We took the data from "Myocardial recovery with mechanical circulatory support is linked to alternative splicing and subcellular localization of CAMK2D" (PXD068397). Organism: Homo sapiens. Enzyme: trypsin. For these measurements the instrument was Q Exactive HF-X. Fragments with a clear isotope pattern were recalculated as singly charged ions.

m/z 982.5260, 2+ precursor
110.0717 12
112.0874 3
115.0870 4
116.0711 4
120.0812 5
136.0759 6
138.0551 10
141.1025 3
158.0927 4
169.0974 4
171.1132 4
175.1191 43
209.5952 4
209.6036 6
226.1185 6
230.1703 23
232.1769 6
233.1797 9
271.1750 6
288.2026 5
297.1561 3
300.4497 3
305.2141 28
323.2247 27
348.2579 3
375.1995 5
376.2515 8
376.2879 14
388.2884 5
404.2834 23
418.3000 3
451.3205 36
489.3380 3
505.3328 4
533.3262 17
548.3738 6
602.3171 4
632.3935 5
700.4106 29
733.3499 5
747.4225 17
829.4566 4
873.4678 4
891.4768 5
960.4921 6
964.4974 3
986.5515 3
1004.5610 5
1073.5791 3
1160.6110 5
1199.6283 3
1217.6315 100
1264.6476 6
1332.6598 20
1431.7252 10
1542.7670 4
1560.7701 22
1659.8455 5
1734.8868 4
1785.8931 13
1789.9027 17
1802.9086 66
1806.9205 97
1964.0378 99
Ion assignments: y1 +R (175.1191), y2 +L (288.2026), y7 (700.4106), y8 +E (829.4566), y9 +M (960.4921), y10 +I (1073.5791), y11 +S (1160.6110), y12 +G (1217.6315), y13 +D (1332.6598), y14 +V (1431.7252), y15 +E (1560.7701), b1 +(+304.21)-V (404.2834), b2 +E (533.3262), b3 +V (632.3935), b4 +D (747.4225), b6 +GS (891.4768), b7 +I (1004.5610), b9 +ME (1264.6476), y1-NH3 (158.0927), y2-NH3 (271.1750), y12-H2O (1199.6283), y15-H2O (1542.7670), b6-H2O (873.4678), b7-H2O (986.5515), a1 (376.2879), a2 (505.3328), precursor (1964.0378), immonium R-NH3 (112.0874), cleaved tag (305.2141)
Shortlist:
1. (+304.21)-VEVDGSIMEGGGQILR: very strong, 99%
Mods: a TMTpro tag on the N-terminus
Formula: C77[13C]7H143N21[15N]2O28S
Error: +0.3 ppm
Intensity explained: 54%
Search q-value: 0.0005
Protein match: RNA 3'-terminal phosphate cyclase (RTCA, O00442)
Protein positions: 6-21
Protein's organism: Homo sapiens
Observed mass: 1963.037 Da
Stretches of unproven order: G10-I14